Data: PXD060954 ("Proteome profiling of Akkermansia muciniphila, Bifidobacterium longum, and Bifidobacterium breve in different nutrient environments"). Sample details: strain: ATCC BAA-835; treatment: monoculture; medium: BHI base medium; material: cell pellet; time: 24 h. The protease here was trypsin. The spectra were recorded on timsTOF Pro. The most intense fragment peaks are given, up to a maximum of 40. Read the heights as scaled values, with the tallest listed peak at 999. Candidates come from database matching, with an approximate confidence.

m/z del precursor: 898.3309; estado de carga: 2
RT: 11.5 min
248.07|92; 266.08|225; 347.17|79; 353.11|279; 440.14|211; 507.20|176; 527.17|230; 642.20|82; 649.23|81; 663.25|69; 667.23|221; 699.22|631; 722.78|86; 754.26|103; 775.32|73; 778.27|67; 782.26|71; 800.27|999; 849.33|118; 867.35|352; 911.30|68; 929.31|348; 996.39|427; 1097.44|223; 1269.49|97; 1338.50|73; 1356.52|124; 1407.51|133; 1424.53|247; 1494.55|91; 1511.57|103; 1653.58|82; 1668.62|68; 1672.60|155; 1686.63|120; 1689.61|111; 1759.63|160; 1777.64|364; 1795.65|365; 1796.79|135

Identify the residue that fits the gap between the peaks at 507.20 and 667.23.
The peaks are 160.03 apart, matching cysteine (C) with carbamidomethylation with residue mass 160.03.

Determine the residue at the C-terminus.
That is serine (S).

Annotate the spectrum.
y2 = 266.08; y3 = 353.11; y4 = 440.14; y5 = 527.17; y6 = 642.20; y7 = 699.22; y8 = 800.27; y9 = 929.31; b3 = 347.17; b4 = 507.20; b5 = 667.23; b6 = 754.26; b7 = 867.35; b8 = 996.39; b9 = 1097.44; b11 = 1269.49; b12 = 1356.52; y2-H2O = 248.07; y8-H2O = 782.26; y9-H2O = 911.30; b7-H2O = 849.33; b12-H2O = 1338.50; b15-H2O = 1672.60; p = 1795.65

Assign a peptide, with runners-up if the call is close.
FAQC(+57.02)C(+57.02)SLETGDSSSC(+57.02)S, 99%